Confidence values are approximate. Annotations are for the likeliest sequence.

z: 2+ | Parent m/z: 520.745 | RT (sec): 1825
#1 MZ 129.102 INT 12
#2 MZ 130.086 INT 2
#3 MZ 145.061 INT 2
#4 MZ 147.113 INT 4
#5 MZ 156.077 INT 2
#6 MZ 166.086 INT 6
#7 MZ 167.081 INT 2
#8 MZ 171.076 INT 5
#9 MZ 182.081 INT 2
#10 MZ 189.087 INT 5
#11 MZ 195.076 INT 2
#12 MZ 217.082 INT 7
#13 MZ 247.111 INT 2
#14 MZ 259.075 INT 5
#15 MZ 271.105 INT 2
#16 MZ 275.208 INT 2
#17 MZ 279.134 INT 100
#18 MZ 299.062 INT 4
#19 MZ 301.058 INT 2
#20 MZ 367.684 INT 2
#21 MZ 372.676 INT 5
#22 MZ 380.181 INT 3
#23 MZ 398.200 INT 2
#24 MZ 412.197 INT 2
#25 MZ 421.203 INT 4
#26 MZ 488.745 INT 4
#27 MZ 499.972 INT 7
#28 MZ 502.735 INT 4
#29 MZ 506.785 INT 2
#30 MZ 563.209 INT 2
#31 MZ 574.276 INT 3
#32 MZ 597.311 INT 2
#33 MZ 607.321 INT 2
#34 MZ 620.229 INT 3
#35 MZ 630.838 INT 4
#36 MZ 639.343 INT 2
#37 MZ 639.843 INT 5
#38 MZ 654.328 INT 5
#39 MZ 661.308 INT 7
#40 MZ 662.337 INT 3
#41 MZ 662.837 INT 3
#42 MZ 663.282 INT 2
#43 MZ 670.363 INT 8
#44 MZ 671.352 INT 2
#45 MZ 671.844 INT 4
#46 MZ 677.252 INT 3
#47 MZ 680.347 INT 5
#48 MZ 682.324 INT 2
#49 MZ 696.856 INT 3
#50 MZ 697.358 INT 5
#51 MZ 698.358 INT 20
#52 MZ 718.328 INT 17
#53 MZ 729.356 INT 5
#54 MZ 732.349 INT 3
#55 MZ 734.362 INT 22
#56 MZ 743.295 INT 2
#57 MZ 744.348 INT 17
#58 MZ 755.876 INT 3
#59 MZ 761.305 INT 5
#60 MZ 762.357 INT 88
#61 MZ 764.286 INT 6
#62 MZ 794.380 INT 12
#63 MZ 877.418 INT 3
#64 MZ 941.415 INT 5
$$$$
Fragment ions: 182.08 y1 +Y, 279.13 y2 +P, 380.18 y3 +T, 794.38 y7, 941.42 y8 +M(+15.99), 247.11 b2 +VM(+15.99), 574.28 b5 +NRG, 661.31 b6 +S, 762.36 b7 +T, 877.42 y8-CH4SO, 597.31 b6-CH4SO, 698.36 b7-CH4SO, 744.35 b7-H2O, 372.68 b7-H2O++, 421.20 b8-H2O++, 734.36 a7, 488.75 precursor-CH4SO++, 145.06 int(GS), 171.08 int(ST-H2O), 189.09 int(ST)
Proposed peptide: VM(+15.99)NRGSTPY (99%)
Mods: oxidation on M2; Formula: C43H69N13O15S; Theoretical neutral mass: 1039.4757 Da; Matched intensity: 63%; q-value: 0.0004; Protein's organism: Homo sapiens; Measured neutral mass: 1039.475 Da

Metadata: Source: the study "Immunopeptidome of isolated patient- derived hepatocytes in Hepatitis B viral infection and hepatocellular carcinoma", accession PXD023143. The sample was sourced from Homo sapiens. Sample details: extract: HLA-I bound peptides (immunoprecipitation). A protease was not used on the sample before the peptides were measured. For these measurements the instrument was Orbitrap Fusion Lumos and fragmentation was done by HCD.